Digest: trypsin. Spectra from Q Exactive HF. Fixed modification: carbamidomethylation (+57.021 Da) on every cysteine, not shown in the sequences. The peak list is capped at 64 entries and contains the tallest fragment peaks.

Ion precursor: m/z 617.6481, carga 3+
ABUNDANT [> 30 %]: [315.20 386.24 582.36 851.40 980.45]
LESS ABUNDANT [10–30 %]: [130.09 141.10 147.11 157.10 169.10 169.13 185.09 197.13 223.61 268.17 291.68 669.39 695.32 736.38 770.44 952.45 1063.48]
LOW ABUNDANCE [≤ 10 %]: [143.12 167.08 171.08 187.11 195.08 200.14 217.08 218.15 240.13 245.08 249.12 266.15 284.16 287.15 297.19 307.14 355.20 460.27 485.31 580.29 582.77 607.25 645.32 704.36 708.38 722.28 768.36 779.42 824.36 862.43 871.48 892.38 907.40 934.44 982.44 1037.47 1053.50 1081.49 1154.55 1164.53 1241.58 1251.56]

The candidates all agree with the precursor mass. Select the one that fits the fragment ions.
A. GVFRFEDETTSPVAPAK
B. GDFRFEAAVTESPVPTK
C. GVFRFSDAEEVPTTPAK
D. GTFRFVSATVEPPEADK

A

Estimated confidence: 0.99
Ion assignments:
130.09 y1-NH3
141.10 AP-CO internal
147.11 y1
157.10 b2
167.08 SP-H2O internal
169.10 AP internal
169.13 PV-CO internal
185.09 SP internal
197.13 PV internal
200.14 y2-H2O
217.08 ED-CO internal
218.15 y2
240.13 APA internal
245.08 ED internal
266.15 SPV-H2O internal
268.17 PVA internal
284.16 SPV internal
291.68 y6 2+
297.19 y3-H2O
315.20 y3
355.20 SPVA internal
386.24 y4
460.27 b4
485.31 y5
580.29 FRFE internal
582.36 y6
582.77 b10-H2O 2+
669.39 y7
708.38 a6
736.38 b6
770.44 y8
851.40 b7
871.48 y9
952.45 a8
980.45 b8
1053.50 a9
1063.48 b9-H2O
1081.49 b9
1164.53 b10-H2O
1251.56 b11-H2O
Another precursor seems to contribute: KIGFVSDDVGLDADNCK [z=3] - y2 307.14, y5 607.25, y6 722.28, b8 862.43, y8 892.38